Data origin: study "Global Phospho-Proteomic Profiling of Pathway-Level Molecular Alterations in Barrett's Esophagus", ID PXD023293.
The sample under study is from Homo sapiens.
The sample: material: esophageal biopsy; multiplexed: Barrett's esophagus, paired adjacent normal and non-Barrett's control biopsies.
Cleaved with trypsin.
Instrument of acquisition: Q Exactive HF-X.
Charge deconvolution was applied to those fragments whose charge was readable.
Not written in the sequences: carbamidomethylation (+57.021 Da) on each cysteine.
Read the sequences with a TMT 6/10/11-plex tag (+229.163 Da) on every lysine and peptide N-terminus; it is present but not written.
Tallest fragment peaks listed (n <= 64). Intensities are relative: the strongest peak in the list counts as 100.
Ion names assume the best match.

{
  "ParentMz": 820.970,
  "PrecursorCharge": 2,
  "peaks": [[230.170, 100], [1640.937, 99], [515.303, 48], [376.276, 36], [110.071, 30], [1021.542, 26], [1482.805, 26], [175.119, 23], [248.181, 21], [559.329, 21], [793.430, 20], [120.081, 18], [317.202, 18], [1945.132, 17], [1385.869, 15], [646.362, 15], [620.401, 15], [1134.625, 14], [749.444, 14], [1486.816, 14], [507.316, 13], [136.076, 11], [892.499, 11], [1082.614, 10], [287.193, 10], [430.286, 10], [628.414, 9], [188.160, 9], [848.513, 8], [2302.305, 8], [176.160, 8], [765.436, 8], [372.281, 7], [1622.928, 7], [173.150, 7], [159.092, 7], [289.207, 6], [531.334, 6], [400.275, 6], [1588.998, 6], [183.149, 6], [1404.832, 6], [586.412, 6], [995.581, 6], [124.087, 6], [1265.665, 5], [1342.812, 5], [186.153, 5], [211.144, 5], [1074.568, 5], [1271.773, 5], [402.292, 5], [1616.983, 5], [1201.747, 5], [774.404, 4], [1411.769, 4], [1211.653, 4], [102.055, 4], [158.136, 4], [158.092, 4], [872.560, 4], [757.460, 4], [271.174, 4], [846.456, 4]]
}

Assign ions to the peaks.
102.055 -> Imm-E; 120.081 -> Imm-F; 230.170 -> cleaved tag; 289.207 -> a_1; 317.202 -> b_1; 376.276 -> y_1; 402.292 -> a_2; 430.286 -> b_2; 507.316 -> y_2; 531.334 -> a_3; 559.329 -> b_3; 620.401 -> y_3; 646.362 -> b_4; 749.444 -> y_4; 765.436 -> a_5; 793.430 -> b_5; 848.513 -> y_5; 892.499 -> b_6; 995.581 -> y_6; 1021.542 -> b_7; 1082.614 -> y_7; 1134.625 -> b_8; 1211.653 -> y_8; 1265.665 -> b_9; 1640.937 -> p

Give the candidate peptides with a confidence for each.
  SLESFVELMK (high)

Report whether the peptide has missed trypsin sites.
There are none.

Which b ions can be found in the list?
b1, b2, b3, b4, b5, b6, b7, b8 and b9.

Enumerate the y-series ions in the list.
y1, y2, y3, y4, y5, y6, y7 and y8.

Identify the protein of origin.
Keratin, type II cytoskeletal 80 (KRT80, Q6KB66), residues 208 to 217.